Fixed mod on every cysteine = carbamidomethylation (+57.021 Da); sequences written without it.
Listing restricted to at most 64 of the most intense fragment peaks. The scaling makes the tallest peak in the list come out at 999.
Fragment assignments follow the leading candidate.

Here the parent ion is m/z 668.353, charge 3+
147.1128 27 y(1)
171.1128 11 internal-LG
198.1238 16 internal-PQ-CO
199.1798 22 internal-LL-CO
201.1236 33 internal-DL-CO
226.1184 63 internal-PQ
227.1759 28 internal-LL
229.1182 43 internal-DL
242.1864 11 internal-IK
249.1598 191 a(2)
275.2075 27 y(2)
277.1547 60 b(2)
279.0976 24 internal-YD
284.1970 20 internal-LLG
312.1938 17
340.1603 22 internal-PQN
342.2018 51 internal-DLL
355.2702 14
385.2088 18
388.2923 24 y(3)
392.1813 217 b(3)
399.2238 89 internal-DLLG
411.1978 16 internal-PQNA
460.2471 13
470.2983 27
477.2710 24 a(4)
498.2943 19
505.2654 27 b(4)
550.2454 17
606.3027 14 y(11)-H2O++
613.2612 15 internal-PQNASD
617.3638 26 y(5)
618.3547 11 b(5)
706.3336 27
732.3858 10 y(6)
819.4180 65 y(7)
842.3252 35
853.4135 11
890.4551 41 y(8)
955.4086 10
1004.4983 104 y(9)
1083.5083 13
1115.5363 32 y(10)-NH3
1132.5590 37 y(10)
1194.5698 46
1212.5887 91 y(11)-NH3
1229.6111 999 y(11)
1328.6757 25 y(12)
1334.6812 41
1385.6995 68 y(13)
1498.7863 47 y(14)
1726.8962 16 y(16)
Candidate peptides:
1. LYDLLGVPQNASDNDIKK	99%
Chemical formula: C88H143N23O30
Theoretical neutral mass: 2002.0371 Da
Share of listed intensity explained: 90%
Protein: Uncharacterized protein (NEMVEDRAFT_v1g118966, A7SHV1)
Position in protein: 6-23
Protein's organism: Nematostella vectensis
Neutral mass: 2002.037 Da

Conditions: Species sampled: Nematostella vectensis. Protease for the digest: trypsin. The instrument was Q Exactive. Peaks come from MaxQuant's processed lists, in which most multiply charged fragments are given as 1+.